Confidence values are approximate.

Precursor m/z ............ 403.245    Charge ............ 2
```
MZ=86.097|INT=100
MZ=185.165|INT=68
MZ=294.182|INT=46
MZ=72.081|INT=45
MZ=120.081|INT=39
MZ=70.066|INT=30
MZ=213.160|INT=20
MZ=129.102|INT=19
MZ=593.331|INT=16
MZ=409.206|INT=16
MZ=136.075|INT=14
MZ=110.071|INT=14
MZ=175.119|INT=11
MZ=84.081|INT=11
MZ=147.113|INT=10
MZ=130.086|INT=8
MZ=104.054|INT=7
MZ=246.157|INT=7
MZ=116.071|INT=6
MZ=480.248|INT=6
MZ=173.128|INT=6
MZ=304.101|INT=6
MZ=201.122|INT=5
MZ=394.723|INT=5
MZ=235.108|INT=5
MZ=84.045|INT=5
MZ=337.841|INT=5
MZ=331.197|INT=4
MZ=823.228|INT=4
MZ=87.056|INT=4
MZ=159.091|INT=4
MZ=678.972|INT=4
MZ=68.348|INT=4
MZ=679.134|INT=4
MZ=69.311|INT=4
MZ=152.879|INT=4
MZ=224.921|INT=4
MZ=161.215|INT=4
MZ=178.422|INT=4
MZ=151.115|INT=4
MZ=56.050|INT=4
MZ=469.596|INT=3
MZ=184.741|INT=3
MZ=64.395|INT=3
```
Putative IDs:
* LVLADFK: 0.99
Elemental formula: C39H64N8O10
Share of listed intensity explained: 68%
Cleavages seen: 5 of 6
Protein match: 3-hexulose-6-phosphate synthase (SAMN05192545_1345, A0ABY0UBX5)
Protein positions: 56-62
Precursor neutral mass: 804.475 Da
Order not fixed by the main ion series: L1-V2
Fragment assignments:
y1: 147.113
y2: 294.182
y3: 409.206
y4: 480.248
y5: 593.331
b2: 213.160
y1-H2O: 129.102
y1-NH3: 130.086
a2: 185.165
imm. V: 72.081
imm. K-NH3: 84.081
imm. L/I: 86.097
imm. F: 120.081

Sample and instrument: Material from Maribacter sp. MAR_2009_72 was analysed. Cells pelleted, bead-beating lysis, short SDS-PAGE run, in-gel trypsin digestion, C18 desalting; EASY-nLC 1200 with self-packed C18 column, 85 min gradient, Q Exactive HF data-dependent top 15 acquisition, label-free quantification. Conditions of this sample: strain: MAR_2009_72 (DSM 29384); material: cells; medium: HaHa_100V with 0.3 g/L casamino acids; treatment: galactose; dose: 2 g/L; time: harvest at OD600 0.25. Peptides were generated by digestion with trypsin. For these measurements the instrument was Q Exactive HF and fragmentation was done by HCD.